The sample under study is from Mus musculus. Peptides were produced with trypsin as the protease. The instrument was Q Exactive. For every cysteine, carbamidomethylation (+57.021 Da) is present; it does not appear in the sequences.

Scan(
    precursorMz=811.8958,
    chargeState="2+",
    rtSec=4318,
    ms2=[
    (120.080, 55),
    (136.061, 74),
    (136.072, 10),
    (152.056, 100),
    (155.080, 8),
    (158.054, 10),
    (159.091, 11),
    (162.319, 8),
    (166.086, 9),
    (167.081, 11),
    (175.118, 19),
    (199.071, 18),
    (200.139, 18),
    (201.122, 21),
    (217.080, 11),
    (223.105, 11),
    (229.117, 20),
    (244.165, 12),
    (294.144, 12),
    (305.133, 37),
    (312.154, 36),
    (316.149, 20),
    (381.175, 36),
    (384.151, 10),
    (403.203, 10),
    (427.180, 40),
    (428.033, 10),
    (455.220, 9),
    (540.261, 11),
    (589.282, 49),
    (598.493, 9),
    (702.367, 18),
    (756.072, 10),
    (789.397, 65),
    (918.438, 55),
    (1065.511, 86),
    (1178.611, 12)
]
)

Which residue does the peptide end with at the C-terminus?
Arginine, written R.

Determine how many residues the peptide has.
13 residues.

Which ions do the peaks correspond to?
1065.511 is y8; 789.397 is y6; 120.080 is immonium F; 918.438 is y7; 589.282 is y4; 427.180 is b4-H2O; 312.154 is b3-H2O; 201.122 is int(SL); 229.117 is int(LD); 316.149 is int(SLD); 175.118 is y1; 702.367 is y5; 199.071 is b2-H2O; 217.080 is b2; 159.091 is immonium W; 540.261 is b5-H2O; 403.203 is y3

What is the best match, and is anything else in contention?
{"ESLDLFESIWNNR": "99%"}

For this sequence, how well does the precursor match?
The m/z calculates to 811.8941, so the error is +2.1 ppm.

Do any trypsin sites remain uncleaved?
It has none.